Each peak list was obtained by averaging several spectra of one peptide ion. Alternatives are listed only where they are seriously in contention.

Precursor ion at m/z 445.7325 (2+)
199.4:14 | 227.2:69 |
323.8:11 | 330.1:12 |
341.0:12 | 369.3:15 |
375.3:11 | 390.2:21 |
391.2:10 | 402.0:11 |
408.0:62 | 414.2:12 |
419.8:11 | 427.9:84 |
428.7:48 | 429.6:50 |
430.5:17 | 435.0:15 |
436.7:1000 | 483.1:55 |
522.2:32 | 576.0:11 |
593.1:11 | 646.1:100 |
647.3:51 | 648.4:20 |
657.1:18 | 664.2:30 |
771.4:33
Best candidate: IIAANSSNT (confident)
Formula: C36H63N11O15 | Calculated monoisotopic mass: 889.4505 Da | Intensity explained: 76% | Bonds covered: 4 of 8 | From protein: Outer membrane protein assembly factor BamD (bamD, P0AC02) | Residues: 237-245 | Taxon: Escherichia coli | Order not fixed by the main ion series: S6-N8
Fragment ions: b2 at 227.2, y4-H2O at 390.2, y4 at 408.0, parent-H2O(2+) at 436.7, b5 at 483.1, y5 at 522.2, y7-H2O at 646.1, y7 at 664.2, b8 at 771.4

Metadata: Sample origin: Escherichia coli. Peptide fragmentation: CID. Fragment tolerance: 0.5 m/z.